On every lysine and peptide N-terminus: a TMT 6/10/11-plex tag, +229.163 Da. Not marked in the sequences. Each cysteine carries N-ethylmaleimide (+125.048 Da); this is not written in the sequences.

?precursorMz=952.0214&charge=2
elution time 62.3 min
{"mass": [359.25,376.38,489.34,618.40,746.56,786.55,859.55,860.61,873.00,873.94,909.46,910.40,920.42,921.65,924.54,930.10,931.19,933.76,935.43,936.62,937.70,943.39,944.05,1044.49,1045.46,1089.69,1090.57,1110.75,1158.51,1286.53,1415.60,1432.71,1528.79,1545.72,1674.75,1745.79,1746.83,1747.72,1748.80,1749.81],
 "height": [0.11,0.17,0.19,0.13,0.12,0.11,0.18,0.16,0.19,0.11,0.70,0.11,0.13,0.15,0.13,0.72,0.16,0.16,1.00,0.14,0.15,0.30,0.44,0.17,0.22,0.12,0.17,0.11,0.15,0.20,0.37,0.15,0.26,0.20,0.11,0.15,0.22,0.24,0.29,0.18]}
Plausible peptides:
- ELNCTELQELK [high, 90%]
Elemental formula: C77[13C]8H141N17[15N]2O27S
Matched intensity: 18%
Protein's organism: Mus musculus
Neutral mass: 1902.028 Da
Assignments: 359.25 = b1, 376.38 = y1, 489.34 = y2, 618.40 = y3, 746.56 = y4, 786.55 = a4, 859.55 = y5, 943.39 = precursor-H2O++, 1044.49 = b6, 1089.69 = y7

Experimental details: Sample from Mus musculus. The protease used was trypsin. Acquisition details: instrument LTQ Orbitrap Velos, fragmentation CID. Low-resolution MS/MS; allow 0.5 m/z on fragment masses.